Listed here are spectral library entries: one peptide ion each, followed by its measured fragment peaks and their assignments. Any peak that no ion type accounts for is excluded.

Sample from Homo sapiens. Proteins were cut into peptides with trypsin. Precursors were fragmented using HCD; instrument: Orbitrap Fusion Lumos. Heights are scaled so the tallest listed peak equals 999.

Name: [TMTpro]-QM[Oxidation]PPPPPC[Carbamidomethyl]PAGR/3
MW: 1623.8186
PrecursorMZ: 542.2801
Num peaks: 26
167.118 67 PP-CO internal
195.113 43 PP internal
258.091 25 PC[Carbamidomethyl] internal
305.214 29 intact tag
329.160 36 y6++
355.143 26 PPC[Carbamidomethyl] internal
377.687 193 y7++
383.204 30 y4-NH3+
400.230 78 y4+
405.279 33 a1+
426.213 133 y8++
433.273 823 b1+
474.740 113 y9++
516.310 143 b2-CH4SO+
520.948 59 precursor-CH4SO+++
523.266 34 y10++
560.261 29 y5+
580.309 999 b2+
640.287 21 y6-NH3+
657.314 346 y6+
737.340 66 y7-NH3+
754.366 636 y7+
834.393 52 y8-NH3+
851.418 691 y8+
948.471 309 y9+
1045.524 127 y10+
Confidence: 0.99